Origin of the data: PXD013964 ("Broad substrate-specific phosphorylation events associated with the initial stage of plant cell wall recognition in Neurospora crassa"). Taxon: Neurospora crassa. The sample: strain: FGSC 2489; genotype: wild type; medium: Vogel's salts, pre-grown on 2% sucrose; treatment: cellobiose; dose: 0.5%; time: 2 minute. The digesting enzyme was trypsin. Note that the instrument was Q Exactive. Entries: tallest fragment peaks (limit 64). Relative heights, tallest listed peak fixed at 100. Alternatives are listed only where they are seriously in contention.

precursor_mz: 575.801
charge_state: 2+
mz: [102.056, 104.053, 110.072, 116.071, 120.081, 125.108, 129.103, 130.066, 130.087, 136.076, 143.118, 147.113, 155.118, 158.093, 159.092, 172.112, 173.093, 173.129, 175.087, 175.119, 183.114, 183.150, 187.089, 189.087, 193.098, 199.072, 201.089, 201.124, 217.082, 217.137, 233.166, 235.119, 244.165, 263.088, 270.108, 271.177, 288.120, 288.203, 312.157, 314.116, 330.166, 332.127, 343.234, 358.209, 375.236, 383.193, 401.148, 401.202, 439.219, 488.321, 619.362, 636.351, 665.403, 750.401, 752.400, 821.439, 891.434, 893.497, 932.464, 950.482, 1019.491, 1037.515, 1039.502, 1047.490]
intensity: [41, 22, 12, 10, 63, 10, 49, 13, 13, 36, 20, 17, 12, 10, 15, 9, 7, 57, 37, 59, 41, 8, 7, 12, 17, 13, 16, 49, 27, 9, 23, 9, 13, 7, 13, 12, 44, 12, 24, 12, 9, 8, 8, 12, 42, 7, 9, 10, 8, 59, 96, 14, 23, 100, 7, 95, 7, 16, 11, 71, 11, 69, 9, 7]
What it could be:
#1 LSEAMMLSLR	0.99
Calculated mass: 1149.5886 Da
Explained intensity: 67%
Bond coverage: 9 of 9
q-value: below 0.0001
Taxon: Neurospora crassa
Ion assignments:
mz,ion
750.401,y6
619.362,y5
821.439,y7
950.482,y8
1037.515,y9
175.119,y1
488.321,y4
173.129,a2
201.124,b2
288.120,SEA internal
375.236,y3
102.056,immonium E
183.114,b2-H2O
217.082,SE internal
312.157,b3-H2O
104.053,immonium M
201.089,EA internal
199.072,SE-H2O internal
270.108,SEA-H2O internal
358.209,y3-NH3
189.087,SE-CO internal
271.177,y2-NH3
288.203,y2
314.116,EAM-H2O internal
932.464,y8-H2O
401.202,b4
158.093,y1-NH3
330.166,b3
332.127,EAM internal
263.088,MM internal
173.093,EA-CO internal
383.193,b4-H2O